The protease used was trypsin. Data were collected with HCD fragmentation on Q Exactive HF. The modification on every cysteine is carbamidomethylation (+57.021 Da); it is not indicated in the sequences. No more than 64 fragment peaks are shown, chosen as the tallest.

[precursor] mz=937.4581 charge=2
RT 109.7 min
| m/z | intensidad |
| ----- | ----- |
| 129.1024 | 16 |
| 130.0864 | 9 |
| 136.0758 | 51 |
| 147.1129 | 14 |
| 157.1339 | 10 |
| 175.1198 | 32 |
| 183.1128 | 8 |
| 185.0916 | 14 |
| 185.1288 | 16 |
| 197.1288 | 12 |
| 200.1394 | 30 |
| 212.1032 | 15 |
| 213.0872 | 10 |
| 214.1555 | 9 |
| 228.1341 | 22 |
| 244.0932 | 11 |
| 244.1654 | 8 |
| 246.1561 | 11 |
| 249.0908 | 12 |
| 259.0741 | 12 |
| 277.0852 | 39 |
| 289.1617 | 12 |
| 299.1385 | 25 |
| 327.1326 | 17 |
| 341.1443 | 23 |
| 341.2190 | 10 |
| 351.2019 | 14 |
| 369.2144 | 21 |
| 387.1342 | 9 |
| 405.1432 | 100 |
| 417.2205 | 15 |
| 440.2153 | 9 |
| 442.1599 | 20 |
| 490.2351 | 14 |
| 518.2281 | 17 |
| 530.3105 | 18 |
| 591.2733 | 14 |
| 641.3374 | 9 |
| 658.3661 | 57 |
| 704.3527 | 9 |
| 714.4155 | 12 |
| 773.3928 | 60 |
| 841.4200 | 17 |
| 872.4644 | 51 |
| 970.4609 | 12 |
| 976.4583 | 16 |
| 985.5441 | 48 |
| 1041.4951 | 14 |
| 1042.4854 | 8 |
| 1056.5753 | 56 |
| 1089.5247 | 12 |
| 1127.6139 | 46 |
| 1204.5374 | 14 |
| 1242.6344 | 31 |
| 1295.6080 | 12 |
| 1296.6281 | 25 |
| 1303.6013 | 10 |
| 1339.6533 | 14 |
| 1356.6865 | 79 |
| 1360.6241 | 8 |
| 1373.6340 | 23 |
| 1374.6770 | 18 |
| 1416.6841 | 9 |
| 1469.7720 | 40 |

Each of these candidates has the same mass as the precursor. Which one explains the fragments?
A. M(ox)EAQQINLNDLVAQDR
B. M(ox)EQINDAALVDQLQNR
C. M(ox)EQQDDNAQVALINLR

B
Matched fragment ions of the b and y series: 2 for A, 16 for B and 4 for C.

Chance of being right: 0.99
Fragment ions: internal AL-CO 157.1339, y1+ 175.1198, internal AL 185.1288, internal IN-CO 200.1394, b2-CH4SO+ 213.0872, internal IN 228.1341, internal DQ 244.0932, a2+ 249.0908, b2-H2O+ 259.0741, b2+ 277.0852, y2+ 289.1617, b3-CH4SO+ 341.1443, b3-H2O+ 387.1342, b3+ 405.1432, y3+ 417.2205, a4+ 490.2351, b4+ 518.2281, y4+ 530.3105, y5-NH3+ 641.3374, y5+ 658.3661, y6+ 773.3928, y7+ 872.4644, y8+ 985.5441, y9+ 1056.5753, y10+ 1127.6139, y11+ 1242.6344, y12-NH3+ 1339.6533, y12+ 1356.6865, y13+ 1469.7720